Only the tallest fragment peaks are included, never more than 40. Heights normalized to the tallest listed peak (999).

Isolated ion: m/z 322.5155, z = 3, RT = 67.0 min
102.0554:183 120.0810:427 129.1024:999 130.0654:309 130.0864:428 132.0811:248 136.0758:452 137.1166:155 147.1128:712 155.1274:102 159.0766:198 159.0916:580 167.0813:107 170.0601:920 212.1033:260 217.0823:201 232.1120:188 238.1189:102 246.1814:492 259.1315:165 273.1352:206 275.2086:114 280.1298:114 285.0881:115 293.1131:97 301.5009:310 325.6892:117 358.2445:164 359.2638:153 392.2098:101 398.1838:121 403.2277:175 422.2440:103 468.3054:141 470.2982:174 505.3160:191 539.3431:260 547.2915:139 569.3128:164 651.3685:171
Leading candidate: DAKYELVK
Chance of being right: 99%
PTMs: none
Elemental formula: C44H72N10O14
Calculated mass: 964.5229 Da
Error: +1.8 ppm
Intensity explained: 38%
Cleavages seen: 4 of 7
Organism: Homo sapiens
Neutral mass: 964.525 Da
Identified fragments:
102.0554 183 immonium E
120.0810 427 n/a
129.1024 999 y1-H2O
130.0654 309 n/a
130.0864 428 y1-NH3
132.0811 248 n/a
136.0758 452 immonium Y
137.1166 155 n/a
147.1128 712 y1
155.1274 102 n/a
159.0766 198 a2
159.0916 580 n/a
167.0813 107 n/a
170.0601 920 n/a
212.1033 260 n/a
217.0823 201 n/a
232.1120 188 n/a
238.1189 102 n/a
246.1814 492 y2
259.1315 165 n/a
273.1352 206 n/a
275.2086 114 n/a
280.1298 114 n/a
285.0881 115 n/a
293.1131 97 n/a
301.5009 310 n/a
325.6892 117 n/a
358.2445 164 n/a
359.2638 153 y3
392.2098 101 n/a
398.1838 121 n/a
403.2277 175 n/a
422.2440 103 n/a
468.3054 141 n/a
470.2982 174 y4-H2O
505.3160 191 n/a
539.3431 260 n/a
547.2915 139 n/a
569.3128 164 n/a
651.3685 171 y5

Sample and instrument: This sample is of Homo sapiens origin. The sample: material: prostate tissue, FFPE radical prostatectomy; extract: whole cell protein extract, FASP digest; method: super-SILAC spike-in, SAX fractionation, Q Exactive. Cleaved with trypsin. These are HCD spectra.